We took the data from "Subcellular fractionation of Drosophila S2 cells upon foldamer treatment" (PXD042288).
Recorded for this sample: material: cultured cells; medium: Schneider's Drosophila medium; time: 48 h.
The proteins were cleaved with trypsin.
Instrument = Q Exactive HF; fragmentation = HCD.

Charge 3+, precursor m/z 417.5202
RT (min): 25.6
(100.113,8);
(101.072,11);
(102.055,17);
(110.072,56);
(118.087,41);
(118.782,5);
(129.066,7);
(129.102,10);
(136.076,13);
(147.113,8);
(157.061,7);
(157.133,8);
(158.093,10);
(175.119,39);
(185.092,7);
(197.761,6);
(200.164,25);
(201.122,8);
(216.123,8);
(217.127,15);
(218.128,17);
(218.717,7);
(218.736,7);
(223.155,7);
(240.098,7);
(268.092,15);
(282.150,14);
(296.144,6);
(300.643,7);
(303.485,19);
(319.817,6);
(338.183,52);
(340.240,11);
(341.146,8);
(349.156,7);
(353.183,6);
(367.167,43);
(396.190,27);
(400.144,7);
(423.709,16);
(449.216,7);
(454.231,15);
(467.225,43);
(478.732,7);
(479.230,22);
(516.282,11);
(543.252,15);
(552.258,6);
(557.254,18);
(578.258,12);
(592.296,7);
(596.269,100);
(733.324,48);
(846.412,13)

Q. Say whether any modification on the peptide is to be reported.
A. Yes. To report: oxidation on M1.

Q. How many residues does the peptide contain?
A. Residues: 9.

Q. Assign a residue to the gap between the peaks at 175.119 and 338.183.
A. Between the peaks lies a gap of 163.064, matching tyrosine (Y), for which the residue mass is 163.063.

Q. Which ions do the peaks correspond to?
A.
175.119	y1 +R
338.183	y2 +Y
467.225	y3 +E
596.269	y4 +E
733.324	y5 +H
367.167	y5++
846.412	y6 +L
423.709	y6++
552.258	y8++ +EQ
158.093	y1-NH3
449.216	y3-H2O
578.258	y4-H2O
478.732	y7-H2O++
479.230	y7-NH3++
543.252	y8-H2O++
341.146	b3-CH4SO
454.231	b4-CH4SO
396.190	p-CH4SO+++
101.072	imm Q
102.055	imm E
110.072	imm H
136.076	imm Y

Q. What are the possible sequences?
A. M[Oxidation]EQLHEEYR (prob. 0.99)

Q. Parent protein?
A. Histone acetyltransferase type B catalytic subunit (Q4QQC4), residues 381 to 389; number of other genes with the same peptide: 1.